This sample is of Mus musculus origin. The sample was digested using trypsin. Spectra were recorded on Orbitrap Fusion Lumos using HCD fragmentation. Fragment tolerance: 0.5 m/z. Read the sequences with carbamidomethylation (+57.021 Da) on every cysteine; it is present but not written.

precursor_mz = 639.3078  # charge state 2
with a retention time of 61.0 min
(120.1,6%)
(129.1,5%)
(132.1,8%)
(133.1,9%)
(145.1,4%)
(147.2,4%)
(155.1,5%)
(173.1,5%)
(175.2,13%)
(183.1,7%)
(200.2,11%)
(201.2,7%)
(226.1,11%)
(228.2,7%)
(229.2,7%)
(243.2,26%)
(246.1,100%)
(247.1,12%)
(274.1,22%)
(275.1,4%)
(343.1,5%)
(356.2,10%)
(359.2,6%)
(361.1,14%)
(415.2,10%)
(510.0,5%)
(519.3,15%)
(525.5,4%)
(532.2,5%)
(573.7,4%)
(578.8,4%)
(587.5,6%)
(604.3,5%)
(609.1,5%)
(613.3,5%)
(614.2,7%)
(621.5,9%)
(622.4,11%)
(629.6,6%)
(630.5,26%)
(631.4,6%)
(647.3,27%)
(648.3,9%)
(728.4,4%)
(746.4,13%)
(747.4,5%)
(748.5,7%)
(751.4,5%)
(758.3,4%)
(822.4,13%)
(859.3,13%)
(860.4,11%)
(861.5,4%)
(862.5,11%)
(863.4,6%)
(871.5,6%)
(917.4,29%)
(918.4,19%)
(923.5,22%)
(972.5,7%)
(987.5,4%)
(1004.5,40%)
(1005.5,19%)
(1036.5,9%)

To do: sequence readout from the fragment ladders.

Precursor record: m/z 639.3078 | charge 2+ | neutral mass 1276.601 Da.

y series | from C-terminus | start H2O + H+ (19.018):
y1 175.2: +156.2 = R
y3 359.2: +184.0 = a gap (could be A + L/I, or P + S, in either order)
y4 519.3: +160.1 = C(+57.02)
y5 647.3: +128.0 = K/Q
y6 746.4: +99.1 = V
y7 860.4: +114.0 = N
y8 917.4: +57.0 = G
y9 1004.5: +87.1 = S
Step from the final y ion to the whole peptide (MH+): 273.1 = a gap (could be C(+57.02) + L/I, or S + W, in either order)

Start at 1.007 (a proton) and follow the b series from the N-terminus:
b2 274.1: +273.1 = a gap (could be C(+57.02) + L/I, or S + W, in either order)
b3 361.1: +87.0 = S
b5 532.2: +171.1 = a gap (could be G + N, in either order)

Combined: [gap 273.1]SGNV(K/Q)C[gap 184.0]R. These steps give only the mass of each gap.

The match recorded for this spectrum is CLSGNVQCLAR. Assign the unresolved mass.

273.1 = C[+57.0215]L (calculated 273.115)
184.0 = LA (calculated 184.121)
Calculated mass 1276.602 Da; observed 1276.601 Da.

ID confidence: 0.99
Peak annotations:
a1: 133.1
y1: 175.2
y2-H2O: 228.2
y2-NH3: 229.2
y2 or a2: 246.1
b2: 274.1
b3-H2O: 343.1
y3: 359.2
b3: 361.1
y4: 519.3
b5: 532.2
b6-H2O: 613.3
b6-NH3: 614.2
prec-H2O++: 630.5
y5: 647.3
y5 isotope: 648.3
y6: 746.4
y6 isotope: 747.4
y7: 860.4
y7 isotope: 861.5
y8: 917.4
y8 isotope: 918.4
y9-NH3: 987.5
y9: 1004.5
y9 isotope: 1005.5